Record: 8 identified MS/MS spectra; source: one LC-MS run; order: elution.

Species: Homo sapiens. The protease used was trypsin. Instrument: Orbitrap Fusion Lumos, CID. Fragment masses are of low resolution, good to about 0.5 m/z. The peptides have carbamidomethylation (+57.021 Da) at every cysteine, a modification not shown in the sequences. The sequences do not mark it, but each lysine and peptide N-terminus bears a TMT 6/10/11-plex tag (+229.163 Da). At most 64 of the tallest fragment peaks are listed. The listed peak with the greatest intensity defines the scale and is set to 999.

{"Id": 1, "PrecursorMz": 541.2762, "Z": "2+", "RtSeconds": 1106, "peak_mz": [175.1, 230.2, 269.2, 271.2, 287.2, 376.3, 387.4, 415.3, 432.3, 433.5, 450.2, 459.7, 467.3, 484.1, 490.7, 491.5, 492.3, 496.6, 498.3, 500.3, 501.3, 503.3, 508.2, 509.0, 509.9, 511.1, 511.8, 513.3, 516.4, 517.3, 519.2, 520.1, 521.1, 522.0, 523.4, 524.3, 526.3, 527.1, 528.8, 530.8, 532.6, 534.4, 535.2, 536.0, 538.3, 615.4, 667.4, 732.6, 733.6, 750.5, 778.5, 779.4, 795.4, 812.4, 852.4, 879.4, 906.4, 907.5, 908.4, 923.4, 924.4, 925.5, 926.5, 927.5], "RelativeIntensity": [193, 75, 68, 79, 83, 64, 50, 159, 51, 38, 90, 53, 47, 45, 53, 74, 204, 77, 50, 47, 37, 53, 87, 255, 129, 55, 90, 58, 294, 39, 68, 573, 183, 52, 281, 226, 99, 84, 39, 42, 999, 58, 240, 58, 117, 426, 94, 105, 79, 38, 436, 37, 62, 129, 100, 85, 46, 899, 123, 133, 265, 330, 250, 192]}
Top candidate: GQEAYER - 0.99
Modifications: only the fixed ones; Molecular formula: C43[13C]4H73N12[15N]O16; Theoretical neutral mass: 1080.5403 Da; Cleavages seen: 6 of 6; Protein: Non-lysosomal glucosylceramidase (GBA2, Q9HCG7); Protein positions: 722-728; Protein's organism: Homo sapiens; Order not fixed by the main ion series: none
Ion assignments: y1 175.1, b1 or y2-NH3 287.2, a2 387.4, b2 415.3, y3-NH3 450.2, y3 467.3, a3 516.4, b3-H2O 526.3, prec-H2O²⁺ 532.6, y4 538.3, b4 615.4, y5 667.4, a5 750.5, b5 778.5, b5 iso1 779.4, y6 795.4, b6 907.5, b6 iso1 908.4

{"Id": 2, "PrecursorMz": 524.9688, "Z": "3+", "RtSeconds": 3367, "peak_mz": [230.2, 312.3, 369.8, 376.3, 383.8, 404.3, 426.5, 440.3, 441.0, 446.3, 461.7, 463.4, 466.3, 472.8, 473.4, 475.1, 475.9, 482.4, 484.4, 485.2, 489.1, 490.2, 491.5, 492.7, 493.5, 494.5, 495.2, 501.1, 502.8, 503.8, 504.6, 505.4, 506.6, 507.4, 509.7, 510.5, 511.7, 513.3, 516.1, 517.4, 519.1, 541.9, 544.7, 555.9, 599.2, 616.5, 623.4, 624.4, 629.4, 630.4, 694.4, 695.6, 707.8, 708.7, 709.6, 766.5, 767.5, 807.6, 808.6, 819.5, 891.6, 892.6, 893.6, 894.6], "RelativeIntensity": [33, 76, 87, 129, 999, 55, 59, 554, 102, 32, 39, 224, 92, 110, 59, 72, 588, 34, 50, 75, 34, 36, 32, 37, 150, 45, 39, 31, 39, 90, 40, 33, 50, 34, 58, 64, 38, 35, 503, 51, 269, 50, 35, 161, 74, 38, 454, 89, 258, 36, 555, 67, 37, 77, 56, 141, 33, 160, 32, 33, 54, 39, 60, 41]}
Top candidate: NTALHLACSK - 0.99
Modifications: only the fixed ones; Molecular formula: C62[13C]8H119N17[15N]2O19S; Theoretical neutral mass: 1571.8859 Da; Cleavages seen: 6 of 9; Order not fixed by the main ion series: N1-L4
Ion assignments: y1 376.3, b5²⁺ 383.8, y5²⁺ 404.3, b6²⁺ 440.3, y2-NH3 446.3, y2 463.4, y6²⁺ 472.8, b7²⁺ 475.9, prec-H2O³⁺ 519.1, b8²⁺ or y8-H2O²⁺ 555.9, y3 623.4, y3 iso1 624.4, b4 629.4, b4 iso1 630.4, y4 694.4, y4 iso1 695.6, b5 766.5, b5 iso1 767.5, y5 807.6, y5 iso1 808.6

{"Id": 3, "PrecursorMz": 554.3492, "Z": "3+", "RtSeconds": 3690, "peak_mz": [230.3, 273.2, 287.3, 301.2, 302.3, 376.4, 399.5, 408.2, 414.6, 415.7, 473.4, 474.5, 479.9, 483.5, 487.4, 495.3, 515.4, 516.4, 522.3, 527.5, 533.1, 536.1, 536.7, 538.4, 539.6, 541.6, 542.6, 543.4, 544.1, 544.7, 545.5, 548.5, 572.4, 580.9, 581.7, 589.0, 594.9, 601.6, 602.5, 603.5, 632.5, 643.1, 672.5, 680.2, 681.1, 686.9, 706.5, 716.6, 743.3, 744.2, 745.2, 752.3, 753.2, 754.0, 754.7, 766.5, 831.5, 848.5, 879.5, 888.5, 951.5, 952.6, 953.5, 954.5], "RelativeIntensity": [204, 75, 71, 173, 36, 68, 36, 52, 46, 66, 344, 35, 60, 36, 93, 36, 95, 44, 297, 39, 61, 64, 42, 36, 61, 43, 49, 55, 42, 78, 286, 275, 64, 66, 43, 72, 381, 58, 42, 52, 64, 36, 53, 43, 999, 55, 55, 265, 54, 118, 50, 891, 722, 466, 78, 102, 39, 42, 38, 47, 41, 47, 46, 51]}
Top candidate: APSFAQKPK - 0.99
Modifications: only the fixed ones; Molecular formula: C69[13C]12H132N15[15N]3O18; Theoretical neutral mass: 1660.0281 Da; Cleavages seen: 7 of 8; Protein: Cyclin-G-associated kinase (GAK, O14976); Protein positions: 1166-1174; Protein's organism: Homo sapiens; Order not fixed by the main ion series: P2-S3
Ion assignments: a1 273.2, b1 301.2, y1 376.4, y2 473.4, y2 iso1 474.5, y4²⁺ 479.9, y5²⁺ 515.4, prec-H2O³⁺ 548.5, y6²⁺ 589.0, b7²⁺ 594.9, y8²⁺ 681.1, b6 831.5

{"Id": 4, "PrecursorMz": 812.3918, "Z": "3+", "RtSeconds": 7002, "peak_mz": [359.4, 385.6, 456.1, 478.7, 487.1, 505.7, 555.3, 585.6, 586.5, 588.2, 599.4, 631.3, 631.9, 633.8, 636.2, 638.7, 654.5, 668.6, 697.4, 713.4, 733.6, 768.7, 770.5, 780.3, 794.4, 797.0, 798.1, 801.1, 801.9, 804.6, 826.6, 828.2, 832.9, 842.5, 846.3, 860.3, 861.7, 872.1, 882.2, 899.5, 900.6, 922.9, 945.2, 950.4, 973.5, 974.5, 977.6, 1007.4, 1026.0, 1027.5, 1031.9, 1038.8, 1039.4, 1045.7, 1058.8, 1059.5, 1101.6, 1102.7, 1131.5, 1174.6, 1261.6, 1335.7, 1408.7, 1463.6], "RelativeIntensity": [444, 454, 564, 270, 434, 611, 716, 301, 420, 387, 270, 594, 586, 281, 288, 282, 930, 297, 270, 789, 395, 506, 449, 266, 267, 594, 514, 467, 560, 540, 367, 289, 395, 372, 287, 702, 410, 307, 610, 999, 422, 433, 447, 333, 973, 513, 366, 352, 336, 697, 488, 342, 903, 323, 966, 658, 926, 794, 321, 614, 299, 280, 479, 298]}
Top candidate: EPPCFLQCFQGGMVVHSGR - 0.99
Modifications: only the fixed ones; Molecular formula: C103[13C]4H164N29[15N]O29S3; Theoretical neutral mass: 2434.1547 Da; Cleavages seen: 12 of 18; Protein: Supervillin (SVIL, O95425); Protein positions: 1851-1869; Protein's organism: Homo sapiens; Order not fixed by the main ion series: P2-C4, F5-L6, G12-M13, V15-H16, S17-G18
Ion assignments: b1 359.4, y4 or b2 456.1, y5 555.3, y11²⁺ 588.2, y6 654.5, b4 713.4, y8 842.5, y9 899.5, y9 iso1 900.6, b6 973.5, b6 iso1 974.5, y10 1027.5, y18²⁺ 1039.4, b16²⁺ 1059.5, b7 1101.6, b18²⁺ 1131.5, y11 1174.6, b8 1261.6, b9 1408.7

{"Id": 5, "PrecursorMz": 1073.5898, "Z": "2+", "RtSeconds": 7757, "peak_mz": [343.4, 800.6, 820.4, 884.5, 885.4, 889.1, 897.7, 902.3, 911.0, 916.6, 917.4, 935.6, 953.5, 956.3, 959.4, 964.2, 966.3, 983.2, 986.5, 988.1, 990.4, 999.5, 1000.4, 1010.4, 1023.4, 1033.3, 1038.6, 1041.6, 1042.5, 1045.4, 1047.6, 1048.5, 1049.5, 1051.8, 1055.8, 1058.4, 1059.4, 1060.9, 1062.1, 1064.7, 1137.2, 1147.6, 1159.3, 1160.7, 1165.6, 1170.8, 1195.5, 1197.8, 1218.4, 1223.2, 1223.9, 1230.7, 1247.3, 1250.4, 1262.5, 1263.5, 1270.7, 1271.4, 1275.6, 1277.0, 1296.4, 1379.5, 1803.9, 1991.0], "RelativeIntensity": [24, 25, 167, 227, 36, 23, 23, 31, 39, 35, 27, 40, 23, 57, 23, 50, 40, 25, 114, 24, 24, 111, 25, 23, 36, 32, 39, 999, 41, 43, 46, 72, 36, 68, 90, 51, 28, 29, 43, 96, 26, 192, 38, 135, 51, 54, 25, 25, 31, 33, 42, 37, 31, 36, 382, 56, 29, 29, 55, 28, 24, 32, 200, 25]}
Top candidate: LPVGGFADLMGSNGPQK - 0.90
Modifications: only the fixed ones; Molecular formula: C90[13C]8H158N22[15N]2O27S; Theoretical neutral mass: 2145.1658 Da; Cleavages seen: 5 of 16; Protein: E3 ubiquitin-protein ligase Itchy homolog (ITCH, Q96J02); Protein positions: 837-853; Protein's organism: Homo sapiens; Order not fixed by the main ion series: P2-A7, G11-K17
Ion assignments: y7 916.6, b8 986.5, y8 1047.6, prec-H2O²⁺ 1064.7, y9 1160.7, b10 1230.7, b11-NH3 1270.7, y10 1275.6, y16 1803.9

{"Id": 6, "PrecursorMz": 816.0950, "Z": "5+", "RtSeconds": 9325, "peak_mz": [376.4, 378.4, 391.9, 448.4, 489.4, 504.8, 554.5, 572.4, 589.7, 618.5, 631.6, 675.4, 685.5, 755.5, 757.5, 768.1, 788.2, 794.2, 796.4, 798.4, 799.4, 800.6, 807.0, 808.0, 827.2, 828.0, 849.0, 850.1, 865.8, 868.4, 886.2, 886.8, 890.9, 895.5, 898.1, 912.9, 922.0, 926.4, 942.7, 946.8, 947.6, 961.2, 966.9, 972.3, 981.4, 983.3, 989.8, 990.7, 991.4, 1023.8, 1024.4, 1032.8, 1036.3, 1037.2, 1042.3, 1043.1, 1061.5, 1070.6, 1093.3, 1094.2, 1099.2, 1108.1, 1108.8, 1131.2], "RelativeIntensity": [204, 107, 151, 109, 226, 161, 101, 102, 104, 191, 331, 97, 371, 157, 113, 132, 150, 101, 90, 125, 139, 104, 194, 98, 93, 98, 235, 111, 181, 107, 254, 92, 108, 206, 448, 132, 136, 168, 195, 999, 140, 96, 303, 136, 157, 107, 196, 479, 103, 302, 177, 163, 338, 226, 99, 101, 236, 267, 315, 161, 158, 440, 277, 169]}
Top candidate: TLAGLPLLVAYKEDEIPVLKDELIHELK - 0.99
Modifications: only the fixed ones; Molecular formula: C179[13C]16H323N37[15N]4O51; Theoretical neutral mass: 4075.4360 Da; Cleavages seen: 11 of 27; Protein: Eukaryotic translation initiation factor 5B (EIF5B, O60841); Protein positions: 941-968; Protein's organism: Homo sapiens; Order not fixed by the main ion series: T1-G4, P6-L8, V9-A10, Y11-D14, E15-I16, V18-I24
Ion assignments: y1 376.4, y2 489.4, b4 572.4, y3 618.5, b5 685.5, y4 755.5, y11²⁺ 898.1, y12²⁺ 946.8, y18³⁺ 966.9, b14²⁺ 972.3, y19³⁺ or b8-H2O 990.7, y20³⁺ 1023.8, b16²⁺ 1093.3, b24³⁺ 1108.1

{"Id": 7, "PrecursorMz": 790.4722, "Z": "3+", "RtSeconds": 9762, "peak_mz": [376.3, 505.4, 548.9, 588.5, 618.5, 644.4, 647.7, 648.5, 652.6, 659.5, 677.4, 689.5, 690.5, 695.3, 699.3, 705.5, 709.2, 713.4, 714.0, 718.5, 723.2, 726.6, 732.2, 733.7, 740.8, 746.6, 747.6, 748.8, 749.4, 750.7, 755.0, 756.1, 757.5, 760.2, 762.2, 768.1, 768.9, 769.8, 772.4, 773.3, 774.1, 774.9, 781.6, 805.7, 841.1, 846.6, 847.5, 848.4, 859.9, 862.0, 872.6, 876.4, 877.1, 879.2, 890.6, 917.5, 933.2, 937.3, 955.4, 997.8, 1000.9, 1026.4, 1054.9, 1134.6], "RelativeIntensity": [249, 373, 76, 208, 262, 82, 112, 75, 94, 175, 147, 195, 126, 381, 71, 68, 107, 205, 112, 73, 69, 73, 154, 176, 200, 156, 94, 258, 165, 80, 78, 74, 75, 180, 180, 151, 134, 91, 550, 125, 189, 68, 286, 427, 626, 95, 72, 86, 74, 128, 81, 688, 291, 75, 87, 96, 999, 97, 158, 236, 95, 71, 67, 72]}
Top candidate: VNIEVQLASELAIAAIEK - 0.90
Modifications: only the fixed ones; Molecular formula: C101[13C]8H187N23[15N]2O32; Theoretical neutral mass: 2368.3983 Da; Cleavages seen: 6 of 17; Protein: Large ribosomal subunit protein uL15m (MRPL15, Q9P015); Protein positions: 152-169; Protein's organism: Homo sapiens; Order not fixed by the main ion series: V1-L11, A12-I13
Ion assignments: y1 376.3, y2 505.4, y3 618.5, y4 689.5, b11²⁺ 713.4, b13²⁺ 805.7, b14²⁺ 841.1, b15²⁺ 876.4, b16²⁺ 933.2, b17²⁺ 997.8

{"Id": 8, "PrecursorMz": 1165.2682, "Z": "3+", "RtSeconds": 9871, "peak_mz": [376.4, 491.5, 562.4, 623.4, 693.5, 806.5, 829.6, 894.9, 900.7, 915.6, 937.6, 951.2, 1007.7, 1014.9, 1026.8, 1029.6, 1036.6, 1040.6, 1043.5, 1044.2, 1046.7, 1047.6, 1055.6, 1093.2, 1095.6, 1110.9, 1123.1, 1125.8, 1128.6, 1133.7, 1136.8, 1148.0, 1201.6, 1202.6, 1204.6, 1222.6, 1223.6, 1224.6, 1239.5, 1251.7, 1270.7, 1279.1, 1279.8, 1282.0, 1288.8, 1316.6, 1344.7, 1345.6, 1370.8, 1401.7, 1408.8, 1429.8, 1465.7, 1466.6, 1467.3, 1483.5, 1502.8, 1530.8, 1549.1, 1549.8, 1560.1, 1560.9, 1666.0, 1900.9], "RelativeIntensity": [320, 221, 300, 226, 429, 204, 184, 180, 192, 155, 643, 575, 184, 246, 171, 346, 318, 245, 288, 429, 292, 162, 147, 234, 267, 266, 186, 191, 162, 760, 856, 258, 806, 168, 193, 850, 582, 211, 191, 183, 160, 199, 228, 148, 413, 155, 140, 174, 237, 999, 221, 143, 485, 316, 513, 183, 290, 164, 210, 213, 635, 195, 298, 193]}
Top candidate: STNLLAAETASLEEQLQGWGEVMLMADK - 0.99
Modifications: only the fixed ones; Molecular formula: C146[13C]8H251N35[15N]2O50S2; Theoretical neutral mass: 3492.7886 Da; Cleavages seen: 17 of 27; Protein: ADP-ribosylation factor-like protein 6-interacting protein 1 (ARL6IP1, Q15041); Protein positions: 8-35; Protein's organism: Homo sapiens; Order not fixed by the main ion series: S1-A6, T9-A10, L12-E13, E14-Q15, G20-E21, A26-D27
Ion assignments: y1 376.4, y3 562.4, y4 693.5, y5 806.5, b6 829.6, b15²⁺ 894.9, b7 900.7, y6 937.6, b16²⁺ 951.2, b17²⁺ 1014.9, b8 1029.6, y7 1036.6, b18²⁺ 1043.5, b19²⁺ 1136.8, b10 1201.6, b10 iso1 1202.6, y9-H2O 1204.6, y9 1222.6, y9 iso1 1223.6, b22²⁺ 1279.1, b11 1288.8, b23²⁺ 1344.7, y10 1408.8, y11 1465.7, y11 iso1 1466.6, b13 1530.8, b27²⁺ 1560.1, b16 1900.9